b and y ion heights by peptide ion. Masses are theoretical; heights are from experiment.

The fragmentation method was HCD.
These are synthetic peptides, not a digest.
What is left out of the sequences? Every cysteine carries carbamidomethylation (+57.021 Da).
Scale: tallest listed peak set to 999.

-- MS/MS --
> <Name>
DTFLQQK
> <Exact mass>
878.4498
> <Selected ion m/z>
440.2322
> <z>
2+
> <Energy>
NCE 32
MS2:
peak 147.113 / 251 y1
peak 217.082 / 484 b2
peak 258.661 / 2 y4++
peak 275.171 / 401 y2
peak 332.195 / 109 y5++
peak 364.150 / 78 b3
peak 382.719 / 24 y6++
peak 403.230 / 279 y3
peak 477.234 / 30 b4
peak 516.314 / 791 y4
peak 605.293 / 3 b5
peak 663.382 / 999 y5
peak 733.352 / 8 b6

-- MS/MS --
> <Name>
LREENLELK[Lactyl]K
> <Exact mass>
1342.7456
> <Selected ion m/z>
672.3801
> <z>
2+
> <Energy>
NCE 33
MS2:
peak 147.113 / 471 y1
peak 270.192 / 37 b2
peak 347.229 / 657 y2
peak 378.206 / 32 b6++
peak 399.235 / 21 b3
peak 442.727 / 43 b7++
peak 460.313 / 180 y3
peak 528.278 / 63 b4
peak 589.356 / 61 y4
peak 642.321 / 108 b5
peak 702.440 / 18 y5
peak 755.405 / 210 b6
peak 816.483 / 39 y6
peak 884.447 / 999 b7
peak 945.525 / 19 y7
peak 997.531 / 780 b8
peak 1074.568 / 62 y8
peak 1197.647 / 427 b9

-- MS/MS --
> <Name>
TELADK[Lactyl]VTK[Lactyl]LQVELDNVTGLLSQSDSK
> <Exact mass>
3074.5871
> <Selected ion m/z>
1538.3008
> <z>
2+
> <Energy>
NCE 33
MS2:
peak 147.113 / 240 y1
peak 231.098 / 295 b2
peak 234.145 / 387 y2
peak 344.182 / 185 b3
peak 415.219 / 378 b4
peak 436.204 / 376 y4
peak 530.246 / 258 b5
peak 564.262 / 166 y5
peak 651.294 / 999 y6
peak 730.362 / 318 b6
peak 764.378 / 625 y7
peak 829.430 / 169 b7
peak 877.463 / 267 y8
peak 930.478 / 204 b8
peak 934.484 / 584 y9
peak 1035.532 / 782 y10
peak 1248.643 / 234 y12
peak 1363.670 / 213 y13
peak 1476.754 / 145 y14
peak 1704.865 / 222 y16

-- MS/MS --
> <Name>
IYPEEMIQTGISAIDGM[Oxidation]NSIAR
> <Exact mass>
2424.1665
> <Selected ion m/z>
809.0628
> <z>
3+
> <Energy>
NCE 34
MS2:
peak 175.119 / 351 y1
peak 246.156 / 181 y2
peak 277.155 / 265 b2
peak 359.240 / 57 y3
peak 446.272 / 101 y4
peak 560.315 / 218 y5
peak 707.350 / 58 y6
peak 763.333 / 200 b6
peak 764.372 / 440 y7
peak 876.417 / 139 b7
peak 879.399 / 999 y8
peak 992.483 / 376 y9
peak 1063.520 / 196 y10
peak 1105.523 / 50 b9
peak 1150.552 / 424 y11
peak 1162.545 / 72 b10
peak 1320.658 / 122 y13
peak 1421.705 / 70 y14

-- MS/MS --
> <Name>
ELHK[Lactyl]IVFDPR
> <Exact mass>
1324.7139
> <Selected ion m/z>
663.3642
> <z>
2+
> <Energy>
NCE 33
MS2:
peak 175.119 / 102 y1
peak 243.134 / 3 b2
peak 272.172 / 999 y2
peak 380.193 / 106 b3
peak 534.267 / 7 y4
peak 542.301 / 31 y8++
peak 580.309 / 144 b4
peak 633.336 / 86 y5
peak 693.393 / 81 b5
peak 746.420 / 44 y6
peak 792.461 / 39 b6
peak 939.530 / 8 b7
peak 946.536 / 91 y7
peak 1054.557 / 54 b8
peak 1083.595 / 28 y8

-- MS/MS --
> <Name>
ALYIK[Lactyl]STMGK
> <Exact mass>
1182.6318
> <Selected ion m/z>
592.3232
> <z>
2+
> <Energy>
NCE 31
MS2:
peak 147.113 / 109 y1
peak 185.128 / 503 b2
peak 204.134 / 227 y2
peak 335.175 / 158 y3
peak 348.192 / 270 b3
peak 362.189 / 36 y6++
peak 418.731 / 116 y7++
peak 436.222 / 134 y4
peak 461.276 / 14 b4
peak 500.263 / 154 y8++
peak 523.254 / 465 y5
peak 556.805 / 18 y9++
peak 661.392 / 23 b5
peak 723.371 / 999 y6
peak 836.455 / 627 y7
peak 999.518 / 549 y8
peak 1037.534 / 2 b9
peak 1112.602 / 13 y9

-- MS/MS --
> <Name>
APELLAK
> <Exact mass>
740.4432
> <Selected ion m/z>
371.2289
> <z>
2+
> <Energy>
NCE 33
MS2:
peak 147.113 / 600 y1
peak 169.097 / 190 b2
peak 218.150 / 806 y2
peak 298.140 / 132 b3
peak 331.234 / 442 y3
peak 335.710 / 999 y6++
peak 411.224 / 124 b4
peak 444.318 / 528 y4
peak 524.308 / 65 b5
peak 573.361 / 804 y5
peak 670.413 / 251 y6

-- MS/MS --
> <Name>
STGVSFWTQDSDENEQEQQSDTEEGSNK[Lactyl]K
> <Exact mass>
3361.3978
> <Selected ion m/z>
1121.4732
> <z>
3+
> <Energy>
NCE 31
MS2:
peak 147.113 / 79 y1
peak 246.108 / 140 b3
peak 345.177 / 205 b4
peak 347.229 / 128 y2
peak 432.209 / 22 b5
peak 461.272 / 443 y3
peak 548.304 / 132 y4
peak 579.277 / 61 b6
peak 605.325 / 328 y5
peak 734.368 / 203 y6
peak 765.357 / 295 b7
peak 863.411 / 102 y7
peak 866.404 / 127 b8
peak 964.458 / 27 y8
peak 1079.485 / 999 y9
peak 1166.517 / 688 y10
peak 1196.522 / 66 b11
peak 1294.576 / 156 y11
peak 1551.677 / 57 y13
peak 1554.634 / 112 b14
peak 1679.735 / 68 y14
peak 1811.735 / 40 b16
peak 1940.778 / 40 b17

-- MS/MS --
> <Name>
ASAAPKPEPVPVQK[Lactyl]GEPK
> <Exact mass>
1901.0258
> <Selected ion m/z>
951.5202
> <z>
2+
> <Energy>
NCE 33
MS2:
peak 147.113 / 162 y1
peak 159.076 / 43 b2
peak 230.114 / 338 b3
peak 244.166 / 765 y2
peak 301.151 / 143 b4
peak 398.203 / 62 b5
peak 430.230 / 149 y4
peak 523.287 / 40 b11++
peak 526.298 / 42 b6
peak 575.827 / 75 y10++
peak 630.346 / 158 y5
peak 688.875 / 155 y12++
peak 752.394 / 65 b8
peak 752.922 / 87 y13++
peak 758.404 / 105 y6
peak 801.448 / 192 y14++
peak 836.967 / 89 y15++
peak 872.486 / 296 y16++
peak 948.515 / 287 b10
peak 954.525 / 688 y8
peak 1144.636 / 57 b12
peak 1150.647 / 531 y10
peak 1272.695 / 65 b13
peak 1279.689 / 54 y11
peak 1376.742 / 999 y12
peak 1504.837 / 100 y13
peak 1601.890 / 171 y14
peak 1658.875 / 169 b16

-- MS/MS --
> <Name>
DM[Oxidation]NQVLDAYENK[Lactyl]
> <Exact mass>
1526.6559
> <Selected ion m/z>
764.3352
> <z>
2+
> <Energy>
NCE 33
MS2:
peak 263.070 / 643 b2
peak 377.113 / 207 b3
peak 462.219 / 260 y3
peak 505.171 / 444 b4
peak 604.240 / 152 b5
peak 625.283 / 287 y4
peak 696.320 / 332 y5
peak 811.347 / 502 y6
peak 924.431 / 999 y7
peak 1023.499 / 587 y8
peak 1151.558 / 105 y9
peak 1265.601 / 117 y10

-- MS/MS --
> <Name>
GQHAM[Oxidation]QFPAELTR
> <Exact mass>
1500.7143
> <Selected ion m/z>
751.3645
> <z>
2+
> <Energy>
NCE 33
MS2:
peak 175.119 / 416 y1
peak 186.087 / 102 b2
peak 276.167 / 82 y2
peak 323.146 / 809 b3
peak 389.251 / 188 y3
peak 394.183 / 452 b4
peak 518.293 / 85 y4
peak 541.219 / 186 b5
peak 589.330 / 56 y5
peak 658.824 / 775 y11++
peak 669.277 / 80 b6
peak 686.383 / 999 y6
peak 816.346 / 98 b7
peak 833.452 / 575 y7
peak 961.510 / 495 y8
peak 1108.546 / 521 y9
peak 1113.478 / 48 b10
peak 1179.583 / 403 y10
peak 1316.642 / 109 y11